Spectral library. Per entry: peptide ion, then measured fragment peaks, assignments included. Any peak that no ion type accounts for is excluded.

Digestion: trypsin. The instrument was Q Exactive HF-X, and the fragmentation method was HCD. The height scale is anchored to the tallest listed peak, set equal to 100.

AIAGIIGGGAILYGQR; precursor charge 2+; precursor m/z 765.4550
991.54,100 = y10
1104.62,82 = y11
313.19,67 = b4
426.28,34 = b5
398.28,33 = a5
242.15,26 = internal IAG
934.52,26 = y9
199.18,20 = internal II-CO
157.14,19 = a2
185.13,19 = b2
227.18,16 = internal II
877.50,10 = y8
355.24,9 = internal IAGI
636.36,9 = y5
360.20,9 = y3
285.19,8 = a4
175.12,8 = y1
749.45,7 = y6
1274.73,7 = y13
P(correct): 0.99

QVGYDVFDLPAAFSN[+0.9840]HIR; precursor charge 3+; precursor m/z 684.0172
1013.53,100 = y9
507.27,67 = y9²⁺
425.27,62 = y3
136.08,41 = Imm-Y
120.08,41 = Imm-F
774.40,40 = y6
845.44,40 = y7
627.33,36 = y5
200.14,34 = a2
169.10,31 = internal PA
916.48,31 = y8
336.12,30 = internal GYD
906.41,29 = b8-H2O
546.23,26 = b5-NH3
263.11,25 = internal FD
240.14,23 = internal PAA
924.42,21 = b8
540.30,18 = y4
141.10,16 = internal PA-CO
175.12,15 = y1
1019.50,15 = b9-H2O
228.14,14 = b2
662.32,14 = b6
362.18,14 = internal DVF
644.31,13 = b6-H2O
645.30,12 = b6-NH3
P(correct): 0.99

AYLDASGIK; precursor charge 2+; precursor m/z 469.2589
207.12,100 = a2
136.08,96 = Imm-Y
703.41,73 = y7
590.32,42 = y6
235.11,27 = b2
475.29,22 = y5
147.11,11 = y1
404.26,10 = y4
129.10,9 = y1-H2O
317.22,8 = y3
331.13,6 = internal DASG
130.09,6 = y1-NH3
866.47,5 = y8
260.20,4 = y2
229.12,3 = internal LD
201.13,3 = internal LD-CO
P(correct): 0.99